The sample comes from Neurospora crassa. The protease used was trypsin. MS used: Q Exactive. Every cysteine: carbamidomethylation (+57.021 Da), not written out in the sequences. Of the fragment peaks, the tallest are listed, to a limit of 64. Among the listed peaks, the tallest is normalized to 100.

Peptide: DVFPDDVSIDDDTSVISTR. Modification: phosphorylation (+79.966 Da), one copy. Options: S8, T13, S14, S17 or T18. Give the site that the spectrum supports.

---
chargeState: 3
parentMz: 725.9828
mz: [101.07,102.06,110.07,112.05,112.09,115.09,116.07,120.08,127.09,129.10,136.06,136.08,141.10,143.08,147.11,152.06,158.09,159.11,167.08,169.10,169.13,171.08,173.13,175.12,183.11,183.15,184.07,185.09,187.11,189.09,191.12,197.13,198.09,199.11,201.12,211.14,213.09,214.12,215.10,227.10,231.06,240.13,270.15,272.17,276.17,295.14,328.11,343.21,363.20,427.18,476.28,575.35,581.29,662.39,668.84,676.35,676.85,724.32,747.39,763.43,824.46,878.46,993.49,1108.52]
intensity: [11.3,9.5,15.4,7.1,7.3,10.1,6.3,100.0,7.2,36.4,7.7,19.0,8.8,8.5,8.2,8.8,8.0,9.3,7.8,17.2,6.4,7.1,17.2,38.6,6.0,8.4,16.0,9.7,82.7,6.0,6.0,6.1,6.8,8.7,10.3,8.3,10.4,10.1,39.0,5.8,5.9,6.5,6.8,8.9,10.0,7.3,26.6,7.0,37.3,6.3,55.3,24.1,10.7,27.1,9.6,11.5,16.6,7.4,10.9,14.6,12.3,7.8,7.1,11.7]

site: S8 | peptide: DVFPDDVS(ph)IDDDTSVISTR. It is S8, and not T13, that fits y7 at 763.43, y8 at 878.46 and y10 at 1108.52. For y6 at 662.39, y7 at 763.43 and y10 at 1108.52, S8 gives a match and placement on S14 gives none. The ions y3 at 363.20, y4 at 476.28 and y6 at 662.39 fit S8 and not S17.

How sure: 99%
Fragment ions: 112.09 is immonium R-NH3; 120.08 is immonium F; 158.09 is y1-NH3; 171.08 is internal TS-H2O; 173.13 is internal IS-CO; 175.12 is y1; 183.11 is internal IS-H2O; 185.09 is internal PD-CO; 187.11 is a2; 189.09 is internal TS; 201.12 is internal IS; 213.09 is internal PD; 215.10 is b2; 231.06 is internal DD; 276.17 is y2; 328.11 is internal PDD; 363.20 is y3; 427.18 is internal PDDV; 476.28 is y4; 575.35 is y5; 662.39 is y6; 763.43 is y7; 878.46 is y8; 993.49 is y9; 1108.52 is y10